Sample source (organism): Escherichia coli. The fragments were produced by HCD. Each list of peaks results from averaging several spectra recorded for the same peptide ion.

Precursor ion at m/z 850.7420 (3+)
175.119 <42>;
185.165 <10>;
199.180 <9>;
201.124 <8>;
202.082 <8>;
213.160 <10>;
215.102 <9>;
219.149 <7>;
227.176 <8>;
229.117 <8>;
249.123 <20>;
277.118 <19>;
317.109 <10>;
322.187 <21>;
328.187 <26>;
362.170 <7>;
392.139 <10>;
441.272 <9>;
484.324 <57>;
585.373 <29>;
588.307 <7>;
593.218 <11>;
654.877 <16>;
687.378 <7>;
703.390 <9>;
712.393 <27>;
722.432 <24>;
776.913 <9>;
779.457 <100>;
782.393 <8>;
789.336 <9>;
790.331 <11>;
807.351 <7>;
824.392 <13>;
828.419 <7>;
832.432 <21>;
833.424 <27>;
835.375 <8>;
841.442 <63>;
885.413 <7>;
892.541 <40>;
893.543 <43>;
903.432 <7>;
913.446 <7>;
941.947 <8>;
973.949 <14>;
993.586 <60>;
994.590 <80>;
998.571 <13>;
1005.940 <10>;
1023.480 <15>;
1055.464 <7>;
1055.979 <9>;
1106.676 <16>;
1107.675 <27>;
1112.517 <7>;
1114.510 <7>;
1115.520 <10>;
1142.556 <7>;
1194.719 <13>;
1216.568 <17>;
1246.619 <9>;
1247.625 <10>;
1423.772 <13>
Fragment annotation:
175.119,y1
215.102,b2
322.187,y2
328.187,b3
441.272,b4
835.375,y7-64
973.949,y19-64(2+)
1005.940,y19(2+)
1023.480,y20-64(2+)
1055.464,y20(2+)
1055.979,y20(2+) isotope
Leading candidate: VDILVNNAGGGGPKPFDM(+15.99)PM(+15.99)ADFR
P(correct): 90%
Molecular formula: C111H172N30O35S2 | Explained intensity: 14% | Protein's organism: Escherichia coli